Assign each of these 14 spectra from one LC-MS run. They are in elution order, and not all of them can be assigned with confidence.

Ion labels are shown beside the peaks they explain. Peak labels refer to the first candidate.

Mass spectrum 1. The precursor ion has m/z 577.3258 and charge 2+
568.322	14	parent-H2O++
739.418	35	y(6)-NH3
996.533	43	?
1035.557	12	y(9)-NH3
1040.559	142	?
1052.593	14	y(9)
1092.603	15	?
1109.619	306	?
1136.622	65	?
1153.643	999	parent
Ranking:
- TPAQPQRRSL, 60%

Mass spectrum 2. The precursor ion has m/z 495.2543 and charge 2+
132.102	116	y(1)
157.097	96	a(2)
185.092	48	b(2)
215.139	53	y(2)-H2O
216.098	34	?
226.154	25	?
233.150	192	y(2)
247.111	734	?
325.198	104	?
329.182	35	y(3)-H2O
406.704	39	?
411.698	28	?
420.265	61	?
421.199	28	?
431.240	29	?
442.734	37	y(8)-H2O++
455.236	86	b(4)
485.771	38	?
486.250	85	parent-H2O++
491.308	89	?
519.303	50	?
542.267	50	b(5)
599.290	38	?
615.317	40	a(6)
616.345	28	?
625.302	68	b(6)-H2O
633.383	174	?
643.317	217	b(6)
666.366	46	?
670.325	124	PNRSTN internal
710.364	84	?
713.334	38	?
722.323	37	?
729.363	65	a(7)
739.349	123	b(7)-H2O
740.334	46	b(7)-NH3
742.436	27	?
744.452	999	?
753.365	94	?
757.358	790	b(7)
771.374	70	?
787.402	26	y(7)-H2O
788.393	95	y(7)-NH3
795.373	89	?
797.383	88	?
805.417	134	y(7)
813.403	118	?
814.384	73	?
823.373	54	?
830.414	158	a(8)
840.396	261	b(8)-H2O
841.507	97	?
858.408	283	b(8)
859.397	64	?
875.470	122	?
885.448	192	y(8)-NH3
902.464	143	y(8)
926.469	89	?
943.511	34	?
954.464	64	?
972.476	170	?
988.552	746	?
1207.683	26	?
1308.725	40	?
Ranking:
- SPNRSTNTL, 99%
Calculated monoisotopic mass: 988.4938 Da
Probably co-isolated: APRPPPKPM (2+), giving 247.11 is y(2), 325.20 is b(3), 519.30 is b(5), 666.37 is y(6), 744.45 is b(7), 841.51 is b(8)

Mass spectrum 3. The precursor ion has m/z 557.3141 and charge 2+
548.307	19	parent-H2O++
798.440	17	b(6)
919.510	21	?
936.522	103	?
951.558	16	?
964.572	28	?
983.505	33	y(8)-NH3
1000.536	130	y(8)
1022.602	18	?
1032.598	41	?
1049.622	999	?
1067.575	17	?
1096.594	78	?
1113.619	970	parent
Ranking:
- LPRM[+15.9949]QRPSL, 90%
Calculated monoisotopic mass: 1112.6124 Da

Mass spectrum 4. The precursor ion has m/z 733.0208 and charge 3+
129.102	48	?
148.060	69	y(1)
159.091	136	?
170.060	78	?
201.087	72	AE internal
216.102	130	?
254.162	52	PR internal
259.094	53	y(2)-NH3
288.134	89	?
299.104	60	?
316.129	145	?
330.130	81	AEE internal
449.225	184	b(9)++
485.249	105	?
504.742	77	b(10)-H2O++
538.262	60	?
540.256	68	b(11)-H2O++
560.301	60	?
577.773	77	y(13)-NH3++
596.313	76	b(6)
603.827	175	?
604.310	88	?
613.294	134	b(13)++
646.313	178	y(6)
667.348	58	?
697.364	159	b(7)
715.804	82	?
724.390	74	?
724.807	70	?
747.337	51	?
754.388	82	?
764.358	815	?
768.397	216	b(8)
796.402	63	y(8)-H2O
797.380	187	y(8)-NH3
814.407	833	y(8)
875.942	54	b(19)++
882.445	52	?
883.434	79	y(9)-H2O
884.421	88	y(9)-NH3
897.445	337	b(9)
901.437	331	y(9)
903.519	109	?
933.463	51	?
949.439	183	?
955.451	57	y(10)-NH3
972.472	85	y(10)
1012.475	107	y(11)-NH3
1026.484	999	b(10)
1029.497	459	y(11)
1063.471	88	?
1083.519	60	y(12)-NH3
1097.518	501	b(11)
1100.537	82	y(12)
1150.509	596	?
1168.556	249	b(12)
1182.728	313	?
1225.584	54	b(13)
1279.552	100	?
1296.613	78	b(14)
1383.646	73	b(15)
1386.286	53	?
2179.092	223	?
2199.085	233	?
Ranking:
- APRGDVTAEEAAGASPAKANGQE, 99%
Calculated monoisotopic mass: 2196.0407 Da

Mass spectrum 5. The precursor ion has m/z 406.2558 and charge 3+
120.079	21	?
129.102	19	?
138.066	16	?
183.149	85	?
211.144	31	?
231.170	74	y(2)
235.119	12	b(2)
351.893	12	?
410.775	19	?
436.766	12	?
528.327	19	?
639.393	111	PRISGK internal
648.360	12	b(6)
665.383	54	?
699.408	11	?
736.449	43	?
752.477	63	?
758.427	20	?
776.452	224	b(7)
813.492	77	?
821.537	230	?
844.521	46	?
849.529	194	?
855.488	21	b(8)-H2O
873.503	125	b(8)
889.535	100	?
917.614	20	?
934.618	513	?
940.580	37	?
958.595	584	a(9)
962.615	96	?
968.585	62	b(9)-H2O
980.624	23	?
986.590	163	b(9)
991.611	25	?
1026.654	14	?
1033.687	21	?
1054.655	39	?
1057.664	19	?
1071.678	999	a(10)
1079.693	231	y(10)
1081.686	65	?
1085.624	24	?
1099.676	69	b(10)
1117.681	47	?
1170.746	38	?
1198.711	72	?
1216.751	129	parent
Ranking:
- HPRISGKPILV, 99%
Calculated monoisotopic mass: 1215.7452 Da

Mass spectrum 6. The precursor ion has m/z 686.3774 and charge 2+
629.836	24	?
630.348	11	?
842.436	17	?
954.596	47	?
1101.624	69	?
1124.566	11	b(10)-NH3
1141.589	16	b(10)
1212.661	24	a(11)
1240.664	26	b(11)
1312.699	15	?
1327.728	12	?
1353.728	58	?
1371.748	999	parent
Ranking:
- RPRTFPQNGSVL, 60%

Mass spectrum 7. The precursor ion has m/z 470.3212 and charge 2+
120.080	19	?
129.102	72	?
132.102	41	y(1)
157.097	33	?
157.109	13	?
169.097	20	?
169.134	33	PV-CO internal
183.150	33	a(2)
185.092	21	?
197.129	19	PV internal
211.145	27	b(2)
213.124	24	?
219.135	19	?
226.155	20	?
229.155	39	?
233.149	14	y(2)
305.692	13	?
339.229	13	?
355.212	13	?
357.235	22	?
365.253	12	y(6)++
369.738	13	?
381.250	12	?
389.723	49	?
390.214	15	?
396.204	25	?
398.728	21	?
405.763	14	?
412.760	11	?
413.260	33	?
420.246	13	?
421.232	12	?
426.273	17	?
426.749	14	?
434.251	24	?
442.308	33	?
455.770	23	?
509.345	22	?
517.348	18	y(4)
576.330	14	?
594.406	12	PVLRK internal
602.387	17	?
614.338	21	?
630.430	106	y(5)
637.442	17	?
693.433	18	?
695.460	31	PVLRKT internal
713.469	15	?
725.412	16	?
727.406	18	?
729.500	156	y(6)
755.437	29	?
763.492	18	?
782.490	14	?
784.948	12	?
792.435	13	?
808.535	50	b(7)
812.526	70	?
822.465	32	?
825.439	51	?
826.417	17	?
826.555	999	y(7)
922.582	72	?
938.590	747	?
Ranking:
- IPVLRKTL, 99%
Calculated monoisotopic mass: 938.6277 Da

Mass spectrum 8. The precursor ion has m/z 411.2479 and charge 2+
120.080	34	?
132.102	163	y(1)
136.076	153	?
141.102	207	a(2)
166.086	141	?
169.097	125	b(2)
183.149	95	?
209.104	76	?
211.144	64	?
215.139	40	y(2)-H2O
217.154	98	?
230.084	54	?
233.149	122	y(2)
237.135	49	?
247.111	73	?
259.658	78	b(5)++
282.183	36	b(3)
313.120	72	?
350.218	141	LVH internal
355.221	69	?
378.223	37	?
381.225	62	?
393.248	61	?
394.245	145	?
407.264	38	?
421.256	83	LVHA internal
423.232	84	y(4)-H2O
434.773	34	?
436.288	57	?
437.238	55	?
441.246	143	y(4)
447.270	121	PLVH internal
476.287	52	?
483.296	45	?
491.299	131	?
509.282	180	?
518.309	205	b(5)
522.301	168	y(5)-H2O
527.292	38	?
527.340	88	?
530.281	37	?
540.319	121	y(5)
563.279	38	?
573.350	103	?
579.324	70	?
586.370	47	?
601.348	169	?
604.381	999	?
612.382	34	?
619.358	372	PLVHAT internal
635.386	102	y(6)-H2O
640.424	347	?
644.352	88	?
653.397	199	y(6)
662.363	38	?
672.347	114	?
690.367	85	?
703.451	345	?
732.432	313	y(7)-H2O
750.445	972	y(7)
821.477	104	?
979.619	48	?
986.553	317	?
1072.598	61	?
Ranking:
- APLVHATL, 99%
Calculated monoisotopic mass: 820.4807 Da

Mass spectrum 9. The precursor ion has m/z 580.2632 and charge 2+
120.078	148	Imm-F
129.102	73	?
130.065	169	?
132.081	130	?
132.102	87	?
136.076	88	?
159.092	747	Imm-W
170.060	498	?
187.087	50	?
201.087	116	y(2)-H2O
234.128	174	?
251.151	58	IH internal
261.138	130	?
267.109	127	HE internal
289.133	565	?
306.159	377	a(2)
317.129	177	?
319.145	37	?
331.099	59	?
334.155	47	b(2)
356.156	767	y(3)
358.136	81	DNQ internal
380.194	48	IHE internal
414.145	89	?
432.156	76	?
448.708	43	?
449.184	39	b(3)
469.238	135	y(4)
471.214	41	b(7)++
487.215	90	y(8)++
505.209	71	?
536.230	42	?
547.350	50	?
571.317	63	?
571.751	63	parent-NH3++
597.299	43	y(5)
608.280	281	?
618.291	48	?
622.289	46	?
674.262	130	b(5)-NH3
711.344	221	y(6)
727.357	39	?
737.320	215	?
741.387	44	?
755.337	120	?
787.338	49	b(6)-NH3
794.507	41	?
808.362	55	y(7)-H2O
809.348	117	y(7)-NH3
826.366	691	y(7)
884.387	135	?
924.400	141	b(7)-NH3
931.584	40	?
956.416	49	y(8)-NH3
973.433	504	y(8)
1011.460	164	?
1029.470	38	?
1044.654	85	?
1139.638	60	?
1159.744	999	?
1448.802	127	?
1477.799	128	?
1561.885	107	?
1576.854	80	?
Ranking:
- WFDNQIHEA, 99%
Calculated monoisotopic mass: 1158.5094 Da

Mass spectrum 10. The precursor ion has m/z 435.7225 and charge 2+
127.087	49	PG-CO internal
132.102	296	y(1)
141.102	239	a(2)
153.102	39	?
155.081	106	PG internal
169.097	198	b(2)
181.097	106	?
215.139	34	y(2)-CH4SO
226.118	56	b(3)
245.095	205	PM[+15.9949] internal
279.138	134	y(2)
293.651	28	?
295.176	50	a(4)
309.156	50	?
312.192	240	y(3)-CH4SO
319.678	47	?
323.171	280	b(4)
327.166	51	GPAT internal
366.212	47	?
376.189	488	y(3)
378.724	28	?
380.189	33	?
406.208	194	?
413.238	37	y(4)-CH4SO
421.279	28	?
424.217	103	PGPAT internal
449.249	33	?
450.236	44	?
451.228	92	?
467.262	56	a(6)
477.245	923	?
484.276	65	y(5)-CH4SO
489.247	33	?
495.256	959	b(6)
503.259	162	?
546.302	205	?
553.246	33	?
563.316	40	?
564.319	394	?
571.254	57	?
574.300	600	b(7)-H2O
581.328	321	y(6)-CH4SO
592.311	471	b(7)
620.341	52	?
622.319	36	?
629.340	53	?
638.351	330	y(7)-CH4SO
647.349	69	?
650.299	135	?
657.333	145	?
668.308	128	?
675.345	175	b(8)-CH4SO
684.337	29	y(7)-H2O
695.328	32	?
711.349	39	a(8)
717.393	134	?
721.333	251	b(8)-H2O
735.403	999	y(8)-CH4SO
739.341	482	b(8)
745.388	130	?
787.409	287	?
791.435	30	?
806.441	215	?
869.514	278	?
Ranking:
- APGPATPM[+15.9949]L, 95%
Calculated monoisotopic mass: 869.4317 Da

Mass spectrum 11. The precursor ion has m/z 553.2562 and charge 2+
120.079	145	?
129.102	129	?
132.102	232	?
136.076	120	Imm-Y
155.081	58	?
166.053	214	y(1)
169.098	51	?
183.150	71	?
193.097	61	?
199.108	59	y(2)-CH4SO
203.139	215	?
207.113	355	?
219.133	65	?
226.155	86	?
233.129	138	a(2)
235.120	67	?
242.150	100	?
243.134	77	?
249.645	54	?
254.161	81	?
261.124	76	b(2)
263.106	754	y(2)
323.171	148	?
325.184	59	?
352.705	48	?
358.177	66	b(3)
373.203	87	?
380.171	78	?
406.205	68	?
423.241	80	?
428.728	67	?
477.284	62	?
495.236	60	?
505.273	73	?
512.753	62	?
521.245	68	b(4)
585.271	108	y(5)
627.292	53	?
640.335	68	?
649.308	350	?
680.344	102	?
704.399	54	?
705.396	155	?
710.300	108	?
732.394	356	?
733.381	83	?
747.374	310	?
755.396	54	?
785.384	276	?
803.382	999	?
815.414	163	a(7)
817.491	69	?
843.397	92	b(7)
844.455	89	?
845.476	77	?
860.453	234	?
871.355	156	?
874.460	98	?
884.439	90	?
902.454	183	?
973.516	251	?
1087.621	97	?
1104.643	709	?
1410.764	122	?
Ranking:
- YPPYPPQPM[+15.9949], 99%
Calculated monoisotopic mass: 1104.4950 Da

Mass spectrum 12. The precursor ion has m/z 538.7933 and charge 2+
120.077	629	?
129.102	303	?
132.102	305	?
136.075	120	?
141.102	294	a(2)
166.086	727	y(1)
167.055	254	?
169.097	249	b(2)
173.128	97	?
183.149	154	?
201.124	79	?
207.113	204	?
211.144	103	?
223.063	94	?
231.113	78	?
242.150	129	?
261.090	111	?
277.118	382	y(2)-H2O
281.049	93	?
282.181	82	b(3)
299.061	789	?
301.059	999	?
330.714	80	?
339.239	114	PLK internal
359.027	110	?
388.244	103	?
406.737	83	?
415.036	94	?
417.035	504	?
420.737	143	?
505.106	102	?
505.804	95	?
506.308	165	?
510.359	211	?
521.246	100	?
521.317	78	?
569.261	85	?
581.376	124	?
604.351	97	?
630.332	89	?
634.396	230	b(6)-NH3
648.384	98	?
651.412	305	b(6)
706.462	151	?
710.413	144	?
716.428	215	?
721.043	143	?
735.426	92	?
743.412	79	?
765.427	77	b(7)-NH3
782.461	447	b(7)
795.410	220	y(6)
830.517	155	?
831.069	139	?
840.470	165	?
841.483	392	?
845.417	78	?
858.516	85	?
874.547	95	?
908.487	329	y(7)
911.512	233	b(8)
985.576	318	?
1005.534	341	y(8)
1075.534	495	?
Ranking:
- APLKLQMEF, 99%
Calculated monoisotopic mass: 1075.5736 Da

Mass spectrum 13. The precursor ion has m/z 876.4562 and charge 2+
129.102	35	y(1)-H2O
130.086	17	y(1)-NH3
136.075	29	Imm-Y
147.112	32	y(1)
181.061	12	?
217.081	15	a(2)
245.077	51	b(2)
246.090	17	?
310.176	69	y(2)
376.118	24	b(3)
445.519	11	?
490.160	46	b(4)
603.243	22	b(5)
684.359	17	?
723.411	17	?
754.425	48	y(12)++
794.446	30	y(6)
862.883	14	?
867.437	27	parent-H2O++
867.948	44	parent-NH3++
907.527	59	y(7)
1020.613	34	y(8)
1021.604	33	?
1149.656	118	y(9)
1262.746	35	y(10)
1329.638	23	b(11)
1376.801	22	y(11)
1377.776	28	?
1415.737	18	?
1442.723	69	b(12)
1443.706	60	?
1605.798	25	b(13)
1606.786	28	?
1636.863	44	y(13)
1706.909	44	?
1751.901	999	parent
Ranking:
- DEMNIEIIRNTLYK, 99%
Calculated monoisotopic mass: 1750.8924 Da

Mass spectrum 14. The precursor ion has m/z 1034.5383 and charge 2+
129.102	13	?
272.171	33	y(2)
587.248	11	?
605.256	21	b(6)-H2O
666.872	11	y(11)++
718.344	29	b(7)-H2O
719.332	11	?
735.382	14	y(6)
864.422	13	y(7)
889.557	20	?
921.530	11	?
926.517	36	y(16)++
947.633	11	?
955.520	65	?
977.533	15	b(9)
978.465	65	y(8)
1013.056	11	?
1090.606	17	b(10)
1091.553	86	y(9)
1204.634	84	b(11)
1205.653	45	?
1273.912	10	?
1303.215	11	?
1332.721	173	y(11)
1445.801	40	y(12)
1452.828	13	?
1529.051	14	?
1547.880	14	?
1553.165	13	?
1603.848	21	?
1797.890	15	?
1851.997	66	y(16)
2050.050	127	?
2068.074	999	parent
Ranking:
- TDFTGTIKLLNENSYVPR, 90%
Calculated monoisotopic mass: 2067.0637 Da

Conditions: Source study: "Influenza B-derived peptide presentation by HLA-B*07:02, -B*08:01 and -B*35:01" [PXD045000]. The sample is from Homo sapiens. Peptides analyzed as is, no protease digest. For these measurements the instrument was Q Exactive.